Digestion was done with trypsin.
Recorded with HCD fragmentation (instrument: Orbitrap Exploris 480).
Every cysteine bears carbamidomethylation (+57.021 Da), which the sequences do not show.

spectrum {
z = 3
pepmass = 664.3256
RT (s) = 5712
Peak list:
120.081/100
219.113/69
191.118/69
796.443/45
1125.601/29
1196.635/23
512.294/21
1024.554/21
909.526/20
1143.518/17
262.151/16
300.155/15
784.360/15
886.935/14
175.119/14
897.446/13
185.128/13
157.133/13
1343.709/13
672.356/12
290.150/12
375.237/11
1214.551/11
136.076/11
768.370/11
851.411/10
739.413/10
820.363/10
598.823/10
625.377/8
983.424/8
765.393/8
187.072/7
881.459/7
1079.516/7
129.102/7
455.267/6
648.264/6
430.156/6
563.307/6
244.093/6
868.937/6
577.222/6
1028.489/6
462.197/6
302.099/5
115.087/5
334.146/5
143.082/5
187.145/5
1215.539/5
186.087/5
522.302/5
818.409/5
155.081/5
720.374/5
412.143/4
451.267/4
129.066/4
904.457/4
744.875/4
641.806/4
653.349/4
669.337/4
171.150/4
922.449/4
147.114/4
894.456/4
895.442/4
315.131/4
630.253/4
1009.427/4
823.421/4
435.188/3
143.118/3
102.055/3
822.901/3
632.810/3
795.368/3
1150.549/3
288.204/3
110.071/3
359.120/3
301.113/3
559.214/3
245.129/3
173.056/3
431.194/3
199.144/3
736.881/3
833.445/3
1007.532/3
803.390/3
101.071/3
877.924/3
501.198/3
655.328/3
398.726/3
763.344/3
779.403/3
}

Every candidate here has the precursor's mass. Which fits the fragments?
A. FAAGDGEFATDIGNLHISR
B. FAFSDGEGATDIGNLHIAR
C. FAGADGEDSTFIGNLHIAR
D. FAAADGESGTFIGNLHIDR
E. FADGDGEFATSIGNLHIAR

A, peptide FAAGDGEFATDIGNLHISR.

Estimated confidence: 99%
Fragment assignments: int AG-CO 101.07; Imm-E 102.06; Imm-H 110.07; int AA-CO 115.09; Imm-F 120.08; int AG 129.07; int AA 143.08; int GD 173.06; y1 175.12; int GE 187.07; a2 191.12; b2 219.11; int AGD 244.09; y2 262.15; b3 290.15; int AGDG 301.11; int DGE 302.10; int AAGD 315.13; int GDGE 359.12; y3 375.24; y7++ 398.73; int FATD 435.19; y8++ 455.27; b5 462.20; y4 512.29; y10++ 563.31; y11++ 598.82; y5 625.38; b7-H2O 630.25; b7 648.26; y12++ 672.36; y13++ 736.88; y6 739.41; y14++ 765.39; y7 796.44; y15++ 822.90; y16++ 851.41; y17-H2O++ 877.92; y17++ 886.94; y8 909.53; y18++ 922.45; y9-NH3 1007.53; y9 1024.55; y10 1125.60; y11 1196.64; y12 1343.71
Likely also present: IADMLDM[+15.9949]AYIR (2+), giving b2 185.13; y2 288.20; b3 300.16; b4 431.19; y3 451.27; y4 522.30; y5 669.34; y6 784.36; y7 897.45; y8 1028.49; y9 1143.52; y10 1214.55